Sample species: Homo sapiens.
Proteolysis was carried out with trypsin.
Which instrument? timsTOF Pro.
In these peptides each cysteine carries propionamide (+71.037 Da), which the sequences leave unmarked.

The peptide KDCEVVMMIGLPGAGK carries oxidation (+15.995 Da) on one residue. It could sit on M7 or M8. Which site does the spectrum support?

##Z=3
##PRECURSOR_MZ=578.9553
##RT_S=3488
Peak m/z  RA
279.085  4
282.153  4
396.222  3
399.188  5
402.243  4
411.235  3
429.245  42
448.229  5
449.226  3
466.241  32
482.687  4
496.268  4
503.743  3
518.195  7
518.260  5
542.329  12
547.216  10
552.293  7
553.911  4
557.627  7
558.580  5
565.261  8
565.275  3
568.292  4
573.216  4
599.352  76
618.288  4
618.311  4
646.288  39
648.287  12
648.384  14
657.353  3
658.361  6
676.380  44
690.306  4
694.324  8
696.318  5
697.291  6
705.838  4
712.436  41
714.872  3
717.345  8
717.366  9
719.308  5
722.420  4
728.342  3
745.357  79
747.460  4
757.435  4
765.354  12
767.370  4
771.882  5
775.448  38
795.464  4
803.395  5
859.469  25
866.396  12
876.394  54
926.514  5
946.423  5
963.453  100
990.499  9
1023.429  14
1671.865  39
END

site: M8 | peptide: KDCEVVMM[Oxidation]IGLPGAGK. Supporting ion data: y9 at 859.469 and b7 at 876.394. Fit: M8, not M7.

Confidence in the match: 0.99
Interpreted peaks:
279.085 internal MM[Oxidation]
429.245 y5
518.195 internal DCEV
542.329 y6
547.216 b4
557.627 prec-CH4SO^3+
599.352 y7
618.288 a5
646.288 b5
712.436 y8
745.357 b6
859.469 y9
876.394 b7
926.514 y10-CH4SO
990.499 y10
1023.429 b8